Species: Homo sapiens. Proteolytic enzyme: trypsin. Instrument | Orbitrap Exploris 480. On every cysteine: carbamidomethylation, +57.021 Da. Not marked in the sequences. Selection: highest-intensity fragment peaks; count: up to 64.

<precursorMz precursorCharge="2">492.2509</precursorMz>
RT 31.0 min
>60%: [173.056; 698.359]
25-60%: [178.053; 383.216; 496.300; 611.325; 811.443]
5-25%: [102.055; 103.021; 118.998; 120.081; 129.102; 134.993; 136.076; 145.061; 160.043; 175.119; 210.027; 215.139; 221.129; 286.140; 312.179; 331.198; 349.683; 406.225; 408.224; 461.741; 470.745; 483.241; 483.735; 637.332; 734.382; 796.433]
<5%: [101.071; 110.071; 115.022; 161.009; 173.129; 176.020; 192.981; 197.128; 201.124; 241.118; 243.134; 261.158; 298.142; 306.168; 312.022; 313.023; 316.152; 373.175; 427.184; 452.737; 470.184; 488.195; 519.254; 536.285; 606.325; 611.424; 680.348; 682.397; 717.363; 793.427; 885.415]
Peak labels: y(1) +R (175.119); y(2) +H (312.179); y(3) +A (383.216); y(4) +I (496.300); y(5) +D (611.325); y(5) 2+ (306.168); y(6) +S (698.359); y(6) 2+ (349.683); y(7) +L (811.443); y(7) 2+ (406.225); b(1) +(+43.01)-E (173.056); b(2) +L (286.140); b(3) +S (373.175); b(4) +D (488.195); y(6)-H2O (680.348); y(7)-H2O (793.427); b(4)-H2O (470.184); a(1) (145.061); p-H2O 2+ (483.241); p-NH3 2+ (483.735); internal LS-CO (173.129); internal LS (201.124); internal LSD-H2O (298.142); internal LSD (316.152); imm E (102.055); imm H (110.071)
Sequence: (+43.01)-ELSDIAHR - very likely
Mods: carbamylation on the N-terminus | Precursor mass error: +4.1 ppm | Explained intensity: 65% | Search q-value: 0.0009 | Protein match: Fructose-bisphosphate aldolase A (ALDOA, P04075) | Organism: Homo sapiens | Measured neutral mass: 982.487 Da | Order not shown by the fragments: none